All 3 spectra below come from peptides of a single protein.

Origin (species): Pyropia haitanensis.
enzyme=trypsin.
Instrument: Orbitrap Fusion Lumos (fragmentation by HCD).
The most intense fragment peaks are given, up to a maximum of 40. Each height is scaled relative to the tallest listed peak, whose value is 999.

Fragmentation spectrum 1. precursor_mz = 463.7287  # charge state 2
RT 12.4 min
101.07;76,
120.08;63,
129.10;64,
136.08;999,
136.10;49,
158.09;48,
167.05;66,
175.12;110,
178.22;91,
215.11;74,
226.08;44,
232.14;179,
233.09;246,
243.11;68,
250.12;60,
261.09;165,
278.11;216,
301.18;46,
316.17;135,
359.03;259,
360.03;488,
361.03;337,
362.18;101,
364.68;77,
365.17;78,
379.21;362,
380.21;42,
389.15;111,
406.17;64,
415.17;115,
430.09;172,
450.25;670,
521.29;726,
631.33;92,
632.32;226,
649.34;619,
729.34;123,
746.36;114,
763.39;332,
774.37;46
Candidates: {"YNQAAFGR": "99%"}
Assigned peaks: 101.07: Q immonium, 120.08: F immonium, 136.08: Y immonium, 158.09: y1-NH3, 175.12: y1, 215.11: y2-NH3, 232.14: y2, 243.11: int(NQ), 250.12: a2, 261.09: b2-NH3, 278.11: b2, 362.18: y3-NH3, 379.21: y3, 389.15: b3-NH3, 406.17: b3, 450.25: y4, 521.29: y5, 632.32: y6-NH3, 649.34: y6, 746.36: y7-NH3, 763.39: y7

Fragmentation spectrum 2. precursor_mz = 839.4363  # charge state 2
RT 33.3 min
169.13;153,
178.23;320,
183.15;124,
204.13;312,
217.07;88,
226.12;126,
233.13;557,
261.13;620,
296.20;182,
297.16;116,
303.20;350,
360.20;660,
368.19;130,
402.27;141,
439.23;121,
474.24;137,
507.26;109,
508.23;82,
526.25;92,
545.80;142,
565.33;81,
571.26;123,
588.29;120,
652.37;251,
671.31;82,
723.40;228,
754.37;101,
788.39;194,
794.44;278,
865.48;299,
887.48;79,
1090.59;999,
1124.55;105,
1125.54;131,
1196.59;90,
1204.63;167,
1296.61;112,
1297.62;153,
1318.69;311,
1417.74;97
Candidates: {"M[Oxidation]LVNNPQAAASYVVGK": "99%"}
Assigned peaks: 204.13: y2, 226.12: int(PQ), 233.13: a2, 261.13: b2, 296.20: b3-CH4SO, 297.16: int(PQA), 303.20: y3, 360.20: b3, 368.19: int(PQAA), 402.27: y4, 439.23: int(PQAAA), 474.24: b4, 545.80: y11^2, 565.33: y5, 571.26: b5-NH3, 588.29: b5, 652.37: y6, 723.40: y7, 794.44: y8, 865.48: y9, 1090.59: y11, 1204.63: y12, 1318.69: y13, 1417.74: y14

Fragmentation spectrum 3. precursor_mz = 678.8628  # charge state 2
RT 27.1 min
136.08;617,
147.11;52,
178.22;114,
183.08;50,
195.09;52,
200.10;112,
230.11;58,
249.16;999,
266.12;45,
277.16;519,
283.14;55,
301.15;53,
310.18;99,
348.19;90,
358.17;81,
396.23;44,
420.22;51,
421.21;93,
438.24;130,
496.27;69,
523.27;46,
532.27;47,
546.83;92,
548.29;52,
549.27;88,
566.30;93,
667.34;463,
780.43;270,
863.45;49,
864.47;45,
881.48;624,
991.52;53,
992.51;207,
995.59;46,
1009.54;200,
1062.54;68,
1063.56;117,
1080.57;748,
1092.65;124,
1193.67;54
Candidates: {"YLAQTITQQYK": "99%"}
Assigned peaks: 136.08: Y immonium, 147.11: y1, 200.10: int(AQ), 230.11: int(QT), 249.16: a2, 277.16: b2, 283.14: int(AQT-H2O), 301.15: int(AQT), 310.18: y2, 348.19: b3, 358.17: int(TQQ), 420.22: y3-H2O, 421.21: y3-NH3, 438.24: y3, 496.27: y8-H2O^2, 532.27: y9-NH3^2, 548.29: y4-H2O, 549.27: y4-NH3, 566.30: y4, 667.34: y5, 780.43: y6, 881.48: y7, 991.52: y8-H2O, 992.51: y8-NH3, 1009.54: y8, 1080.57: y9

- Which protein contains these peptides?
  Uncharacterized protein (I4F81_003209, A0ACC3BSD0, Pyropia yezoensis).

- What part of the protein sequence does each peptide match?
  YLAQTITQQYK (74-84), MLVNNPQAAASYVVGK (152-167), YNQAAFGR (245-252).

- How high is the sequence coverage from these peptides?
  35 of 280 amino acid residues (12%).